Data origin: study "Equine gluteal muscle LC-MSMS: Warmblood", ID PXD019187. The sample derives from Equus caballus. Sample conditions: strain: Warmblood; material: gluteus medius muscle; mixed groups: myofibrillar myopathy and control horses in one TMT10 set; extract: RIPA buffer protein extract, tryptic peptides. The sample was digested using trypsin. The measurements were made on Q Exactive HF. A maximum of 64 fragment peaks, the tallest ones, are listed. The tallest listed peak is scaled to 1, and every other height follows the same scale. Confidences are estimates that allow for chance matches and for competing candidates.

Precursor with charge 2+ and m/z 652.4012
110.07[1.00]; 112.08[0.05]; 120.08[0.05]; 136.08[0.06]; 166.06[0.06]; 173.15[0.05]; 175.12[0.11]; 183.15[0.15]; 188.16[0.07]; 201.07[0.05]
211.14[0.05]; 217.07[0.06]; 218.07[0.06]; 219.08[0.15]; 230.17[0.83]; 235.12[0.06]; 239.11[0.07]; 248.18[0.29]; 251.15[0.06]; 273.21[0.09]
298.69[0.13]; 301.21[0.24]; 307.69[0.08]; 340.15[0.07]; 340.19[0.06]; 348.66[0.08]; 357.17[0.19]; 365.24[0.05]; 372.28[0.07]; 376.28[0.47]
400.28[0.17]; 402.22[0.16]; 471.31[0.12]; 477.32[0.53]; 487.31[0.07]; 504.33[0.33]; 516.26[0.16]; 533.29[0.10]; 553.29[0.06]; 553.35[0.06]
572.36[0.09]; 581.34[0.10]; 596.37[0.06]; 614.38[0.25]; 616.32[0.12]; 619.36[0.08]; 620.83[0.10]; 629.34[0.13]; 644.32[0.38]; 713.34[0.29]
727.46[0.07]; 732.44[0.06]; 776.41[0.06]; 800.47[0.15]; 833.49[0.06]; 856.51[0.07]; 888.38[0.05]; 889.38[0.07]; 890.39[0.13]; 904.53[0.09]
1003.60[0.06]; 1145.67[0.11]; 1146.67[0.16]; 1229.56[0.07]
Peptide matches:
1) [TMT6plex]-AVATLDGAK[TMT6plex] (99%)
Intensity explained: 34%
Backbone bonds with an ion: 7 of 8
Source protein: Cystathionine gamma-lyase (CTH, A0A9L0R180)
Location: 101-109
Protein's organism: Equus caballus
Stretches of unproven order: G7-A8
Ions assigned:
ion	m/z
intact tag	230.17
a1	273.21
b1	301.21
internal LDGA	357.17
a2	372.28
y1	376.28
b2	400.28
b3	471.31
y3-NH3	487.31
y3	504.33
b4	572.36
y4	619.36
y5	732.44
b6	800.47
y6	833.49
y7	904.53
y8	1003.60